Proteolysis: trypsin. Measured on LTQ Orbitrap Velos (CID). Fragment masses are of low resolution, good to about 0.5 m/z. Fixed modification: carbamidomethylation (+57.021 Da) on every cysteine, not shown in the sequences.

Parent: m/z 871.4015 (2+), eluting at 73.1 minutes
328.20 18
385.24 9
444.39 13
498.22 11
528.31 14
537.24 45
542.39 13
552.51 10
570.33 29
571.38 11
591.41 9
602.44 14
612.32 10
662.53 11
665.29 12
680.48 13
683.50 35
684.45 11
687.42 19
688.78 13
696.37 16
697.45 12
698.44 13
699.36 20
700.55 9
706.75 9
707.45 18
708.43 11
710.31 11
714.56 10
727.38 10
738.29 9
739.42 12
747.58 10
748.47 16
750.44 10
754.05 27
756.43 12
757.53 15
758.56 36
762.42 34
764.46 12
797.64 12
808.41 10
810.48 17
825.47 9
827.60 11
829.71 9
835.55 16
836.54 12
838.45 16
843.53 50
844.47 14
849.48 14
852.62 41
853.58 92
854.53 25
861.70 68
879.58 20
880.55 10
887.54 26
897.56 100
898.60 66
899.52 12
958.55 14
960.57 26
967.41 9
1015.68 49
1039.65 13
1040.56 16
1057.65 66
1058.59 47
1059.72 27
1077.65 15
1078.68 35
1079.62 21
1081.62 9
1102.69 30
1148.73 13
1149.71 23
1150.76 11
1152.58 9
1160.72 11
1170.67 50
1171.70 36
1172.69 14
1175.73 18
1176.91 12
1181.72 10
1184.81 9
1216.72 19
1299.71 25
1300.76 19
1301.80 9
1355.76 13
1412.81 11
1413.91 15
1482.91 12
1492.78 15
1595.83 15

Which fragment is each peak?
444.39: y4+ | 687.42: y6+ | 758.56: y7+ | 887.54: y8+ | 958.55: y9+ | 1015.68: y10+ | 1102.69: y11+ | 1216.72: y12+ | 762.42: y14++ | 727.38: b6+ | 1482.91: b14+ | 1595.83: b15+ | 710.31: b6-NH3+ | 838.45: b8-NH3+ | 967.41: b9-NH3+ | 1152.58: b11-NH3+ | 498.22: a4+ | 612.32: a5+ | 699.36: a6+ | 756.43: a7+

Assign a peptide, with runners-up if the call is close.
AFFCNSGAEANEALLK (fairly high)

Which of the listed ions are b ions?
b6, b14 and b15.

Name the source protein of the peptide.
Acetylornithine aminotransferase (argD, P59318), residues 115 to 130.